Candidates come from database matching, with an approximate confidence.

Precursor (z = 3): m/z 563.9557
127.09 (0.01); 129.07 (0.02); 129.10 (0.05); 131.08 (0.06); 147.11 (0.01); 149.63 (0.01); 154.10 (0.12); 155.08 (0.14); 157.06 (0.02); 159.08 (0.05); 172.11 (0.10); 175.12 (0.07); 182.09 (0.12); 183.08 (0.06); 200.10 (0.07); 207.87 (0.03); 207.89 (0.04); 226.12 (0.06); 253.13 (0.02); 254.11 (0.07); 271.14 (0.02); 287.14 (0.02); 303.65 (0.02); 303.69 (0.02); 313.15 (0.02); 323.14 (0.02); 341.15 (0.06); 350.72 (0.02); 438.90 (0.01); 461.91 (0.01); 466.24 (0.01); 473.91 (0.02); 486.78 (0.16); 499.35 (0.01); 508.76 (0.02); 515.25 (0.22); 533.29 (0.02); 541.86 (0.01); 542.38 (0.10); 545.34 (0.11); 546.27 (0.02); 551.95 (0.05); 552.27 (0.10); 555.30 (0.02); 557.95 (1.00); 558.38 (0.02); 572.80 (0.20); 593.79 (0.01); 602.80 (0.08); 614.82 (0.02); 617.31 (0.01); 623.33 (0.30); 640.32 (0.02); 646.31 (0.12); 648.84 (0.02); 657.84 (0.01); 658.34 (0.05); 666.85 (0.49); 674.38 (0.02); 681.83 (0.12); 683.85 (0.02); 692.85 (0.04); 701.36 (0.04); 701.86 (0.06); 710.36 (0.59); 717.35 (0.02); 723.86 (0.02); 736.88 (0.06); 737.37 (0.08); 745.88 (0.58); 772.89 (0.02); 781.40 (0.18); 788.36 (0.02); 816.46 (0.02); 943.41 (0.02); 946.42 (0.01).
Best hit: QAASSTGDRAAELREK
Conf.: confident
Modified residues: none
Elemental formula: C67H116N24O27
Calculated monoisotopic mass: 1688.8442 Da
Precursor error: +0.6 ppm
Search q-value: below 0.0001
Order taken from the database: G7-D8, L13-E15
Matched peaks:
y1	147.11
y4	545.34
y5	674.38
y7	816.46
y8++	486.78
y10++	572.80
y11++	623.33
y12++	666.85
y13++	710.36
y13+++	473.91
y14++	745.88
y15++	781.40
b2	200.10
b3	271.14
y1-H2O	129.10
y11-NH3++	614.82
y12-H2O++	657.84
y12-NH3++	658.34
y13-H2O++	701.36
y13-NH3++	701.86
y14-H2O++	736.88
y14-NH3++	737.37
y15-NH3++	772.89
b2-H2O	182.09
b2-NH3	183.08
b3-H2O	253.13
b3-NH3	254.11
b4-NH3	341.15
a2	172.11
p-H2O+++	557.95
internal AS-CO	131.08
internal AS	159.08

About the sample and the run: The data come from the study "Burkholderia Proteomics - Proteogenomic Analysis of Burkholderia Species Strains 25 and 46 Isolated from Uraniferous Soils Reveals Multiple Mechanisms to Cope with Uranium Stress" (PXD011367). The sample was taken from Burkholderia sp. H5.7(2011). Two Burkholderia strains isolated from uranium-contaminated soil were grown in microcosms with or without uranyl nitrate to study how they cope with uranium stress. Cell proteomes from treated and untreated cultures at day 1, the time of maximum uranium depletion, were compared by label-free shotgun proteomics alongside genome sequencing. The digesting enzyme was trypsin. Spectrometer: Q Exactive.